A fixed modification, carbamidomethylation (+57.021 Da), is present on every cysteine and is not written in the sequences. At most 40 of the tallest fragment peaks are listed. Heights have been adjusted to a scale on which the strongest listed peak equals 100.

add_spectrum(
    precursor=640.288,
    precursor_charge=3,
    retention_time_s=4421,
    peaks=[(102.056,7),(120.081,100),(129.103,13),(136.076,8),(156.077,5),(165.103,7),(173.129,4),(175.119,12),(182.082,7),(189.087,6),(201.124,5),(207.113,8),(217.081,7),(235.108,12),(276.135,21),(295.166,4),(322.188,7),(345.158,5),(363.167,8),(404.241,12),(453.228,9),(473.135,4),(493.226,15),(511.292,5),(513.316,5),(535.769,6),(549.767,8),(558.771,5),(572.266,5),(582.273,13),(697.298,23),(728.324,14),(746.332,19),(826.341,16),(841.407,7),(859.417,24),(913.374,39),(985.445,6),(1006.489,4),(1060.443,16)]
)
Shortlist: {"KQEADSSLFSEDEMFR": 0.99}
Modified residues: none
Elemental formula: C81H123N21O31S
Theoretical neutral mass: 1917.8415 Da
Explained intensity: 71%
Order not fixed by the main ion series: K1-D5
Annotated peaks: 120.081 = F immonium; 913.374 = y7; 859.417 = b8; 697.298 = y5; 746.332 = b7; 1060.443 = y8; 826.341 = y6; 728.324 = b7-18; 582.273 = y4; 235.108 = internal FS; 175.119 = y1; 453.228 = y3; 207.113 = internal FS-28; 322.188 = y2; 841.407 = b8-18; 102.056 = E immonium; 217.081 = internal SE; 189.087 = internal SE-28; 572.266 = b5; 201.124 = internal SL; 173.129 = internal SL-28; 1006.489 = b9

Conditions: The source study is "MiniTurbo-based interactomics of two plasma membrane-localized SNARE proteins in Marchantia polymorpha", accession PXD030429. The biological material was derived from Marchantia polymorpha. The study sets up miniTurbo-based proximity biotin labelling in the liverwort Marchantia polymorpha, using the plasma membrane SNARE proteins MpSYP12A and MpSYP13B as baits. Streptavidin pulldowns are compared with a Myc co-immunoprecipitation approach to identify candidate interactors of each SNARE. Protease used: trypsin. Fragment spectra were generated by HCD and measured on Q Exactive.